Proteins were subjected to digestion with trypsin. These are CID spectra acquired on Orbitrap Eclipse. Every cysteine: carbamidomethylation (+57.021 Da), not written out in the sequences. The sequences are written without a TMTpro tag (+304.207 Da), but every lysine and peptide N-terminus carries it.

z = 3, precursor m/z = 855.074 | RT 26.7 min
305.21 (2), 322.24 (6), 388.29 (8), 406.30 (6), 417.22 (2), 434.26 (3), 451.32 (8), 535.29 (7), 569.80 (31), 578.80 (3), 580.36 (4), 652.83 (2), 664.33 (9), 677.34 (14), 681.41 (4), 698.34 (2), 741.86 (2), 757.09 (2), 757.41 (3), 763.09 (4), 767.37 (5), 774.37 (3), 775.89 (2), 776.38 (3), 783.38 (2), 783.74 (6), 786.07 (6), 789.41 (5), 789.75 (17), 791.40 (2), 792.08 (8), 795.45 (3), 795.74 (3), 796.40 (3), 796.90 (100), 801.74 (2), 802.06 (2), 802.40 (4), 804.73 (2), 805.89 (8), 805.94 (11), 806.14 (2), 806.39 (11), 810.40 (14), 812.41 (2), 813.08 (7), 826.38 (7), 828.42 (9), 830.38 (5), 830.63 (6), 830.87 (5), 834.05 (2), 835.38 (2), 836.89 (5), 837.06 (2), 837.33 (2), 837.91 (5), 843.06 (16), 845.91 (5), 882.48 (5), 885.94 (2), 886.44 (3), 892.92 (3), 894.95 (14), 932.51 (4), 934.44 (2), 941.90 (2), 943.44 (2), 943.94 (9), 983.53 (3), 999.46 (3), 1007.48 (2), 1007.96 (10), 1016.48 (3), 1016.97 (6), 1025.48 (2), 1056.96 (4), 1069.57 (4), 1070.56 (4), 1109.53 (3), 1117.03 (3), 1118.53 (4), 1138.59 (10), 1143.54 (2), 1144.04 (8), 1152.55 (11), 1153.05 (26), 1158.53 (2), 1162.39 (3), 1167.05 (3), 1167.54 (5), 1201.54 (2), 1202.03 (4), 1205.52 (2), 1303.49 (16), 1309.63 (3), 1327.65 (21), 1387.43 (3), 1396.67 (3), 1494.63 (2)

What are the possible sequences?
EQDRVHS[Phospho]PCSTSNTEK - 99%

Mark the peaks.
569.80,b7-H3PO4(2+)
1327.65,y9
677.34,b3
894.95,y13-H3PO4(2+)
1138.59,b7-H3PO4
1007.96,b15-H3PO4(2+)
943.94,y13(2+)
664.33,y9(2+)
451.32,y1
535.29,b6(2+)
882.48,y5
767.37,y11-H3PO4(2+)
1070.56,y7
580.36,y2
681.41,y3
1056.96,b15(2+)
932.51,b5
1069.57,b6
795.45,y4
892.92,b13-H3PO4(2+)
1396.67,y10-H3PO4
434.26,b1
983.53,y6
1016.48,y15-H3PO4(2+)
1309.63,y9-H2O
943.44,b14-H3PO4(2+)
305.21,tag ion
741.86,b10-H3PO4(2+)
698.34,b9-H3PO4(2+)
941.90,b13(2+)
417.22,b4(2+)
1494.63,y10

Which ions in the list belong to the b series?
b1, b3, b4, b5, b6, b13 and b15.

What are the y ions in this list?
y1, y2, y3, y4, y5, y6, y7, y9, y10 and y13.

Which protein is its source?
RNA-binding region-containing protein 3 (Rnpc3, Q3UZ01), residues 102 to 117.

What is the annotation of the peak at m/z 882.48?
The identity of the m/z 882.48 peak is y5: the last 5 residues (SNTEK), charge 1+.